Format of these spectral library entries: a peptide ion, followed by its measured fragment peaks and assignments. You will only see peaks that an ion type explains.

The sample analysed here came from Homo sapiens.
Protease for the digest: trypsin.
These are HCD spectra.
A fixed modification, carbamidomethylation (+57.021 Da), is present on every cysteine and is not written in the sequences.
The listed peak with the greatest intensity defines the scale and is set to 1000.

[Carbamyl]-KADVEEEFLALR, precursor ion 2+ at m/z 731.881
[102.055, 97] "immonium E"
[120.081, 118] "immonium F"
[144.113, 263] "a1"
[175.119, 442] "y1"
[187.108, 255] "internal DV-CO"
[215.102, 75] "internal DV"
[215.150, 137] "a2"
[226.118, 385] "b2-NH3"
[229.118, 88] "internal VE"
[243.145, 191] "b2"
[288.202, 147] "y2"
[341.145, 970] "b3-NH3"
[358.172, 209] "b3"
[359.239, 346] "y3"
[440.212, 87] "b4-NH3"
[472.321, 116] "y4"
[619.392, 296] "y5"
[748.434, 307] "y6"
[877.475, 686] "y7"
[988.508, 109] "y8-H2O"
[989.498, 82] "y8-NH3"
[1006.519, 1000] "y8"
[1105.590, 281] "y9"
[1220.614, 593] "y10"
[1291.653, 110] "y11"
Assignment confidence: 99%

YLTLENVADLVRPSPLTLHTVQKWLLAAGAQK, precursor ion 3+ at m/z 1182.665
[110.071, 109] "immonium H"
[136.075, 399] "immonium Y"
[187.143, 106] "internal LT-CO"
[215.138, 115] "internal LT"
[249.159, 583] "a2"
[257.159, 151] "y2-H2O"
[258.143, 209] "y2-NH3"
[275.170, 174] "y2"
[277.154, 423] "b2"
[346.207, 148] "y3"
[360.190, 320] "b3-H2O"
[378.201, 429] "b3"
[403.228, 454] "y4"
[473.274, 151] "b4-H2O"
[474.266, 478] "y5"
[545.303, 458] "y6"
[602.317, 94] "b5-H2O"
[658.386, 304] "y7"
[771.472, 220] "y8"
[775.939, 231] "y14++"
[816.414, 120] "b7-NH3"
[833.439, 173] "b7"
[957.547, 436] "y9"
[1019.510, 121] "b9"
[1067.088, 185] "b19++"
[1080.126, 115] "y20++"
[1090.610, 224] "y30+++"
[1117.609, 181] "b20++"
[1176.660, 337] "precursor-H2O+++"
[1176.991, 1000] "precursor-NH3+++"
[1213.700, 298] "y11"
[1231.185, 145] "b22++"
[1264.252, 259] "y23++"
[1295.229, 187] "b23++"
[1312.769, 274] "y12"
[1321.760, 123] "y24++"
[1357.279, 328] "y25++"
[1387.752, 219] "b12"
[1406.802, 96] "y26++"
[1413.816, 306] "y13"
[1463.829, 255] "y27++"
[1501.345, 95] "b26++"
[1501.840, 220] "b26++ M+1"
[1528.354, 230] "y28++"
[1550.874, 139] "y14"
[1635.417, 127] "y30++"
[1996.117, 131] "b18"
Assignment confidence: 99%